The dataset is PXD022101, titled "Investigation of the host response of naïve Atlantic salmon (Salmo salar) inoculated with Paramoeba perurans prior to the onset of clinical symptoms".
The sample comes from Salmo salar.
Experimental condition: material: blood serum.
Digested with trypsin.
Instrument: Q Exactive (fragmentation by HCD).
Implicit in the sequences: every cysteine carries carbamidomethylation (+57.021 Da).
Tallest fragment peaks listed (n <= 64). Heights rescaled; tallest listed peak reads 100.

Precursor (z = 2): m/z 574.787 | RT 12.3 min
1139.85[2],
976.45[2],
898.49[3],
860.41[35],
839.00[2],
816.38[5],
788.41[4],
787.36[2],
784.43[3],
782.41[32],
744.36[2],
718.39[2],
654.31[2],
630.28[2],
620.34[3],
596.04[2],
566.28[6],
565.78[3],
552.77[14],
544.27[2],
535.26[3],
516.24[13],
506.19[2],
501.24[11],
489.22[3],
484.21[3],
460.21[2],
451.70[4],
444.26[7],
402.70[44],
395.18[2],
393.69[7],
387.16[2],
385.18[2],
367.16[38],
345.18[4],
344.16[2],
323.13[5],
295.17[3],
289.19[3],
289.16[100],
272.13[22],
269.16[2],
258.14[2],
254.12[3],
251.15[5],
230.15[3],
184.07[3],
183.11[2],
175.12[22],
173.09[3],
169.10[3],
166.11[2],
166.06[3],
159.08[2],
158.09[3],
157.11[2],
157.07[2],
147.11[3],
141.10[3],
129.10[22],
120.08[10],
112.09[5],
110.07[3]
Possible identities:
#1 TKDPAIPDNR, carrying a sodium ion in place of a proton (+21.982 Da) at an undetermined site (highly likely, 90%)
Observed mass: 1147.559 Da
Peak annotations:
112.09  immonium R-17
141.10  internal PA-28
157.11  y1-18
158.09  y1-17
169.10  internal PA
175.12  y1
230.15  b2
272.13  y2-17
289.16  y2
367.16  b3
387.16  y3-17
451.70  y8-17^2
460.21  y8^2
484.21  y4-17
501.24  y4
565.78  parent-18^2
566.28  parent-17^2
782.41  y7
860.41  b8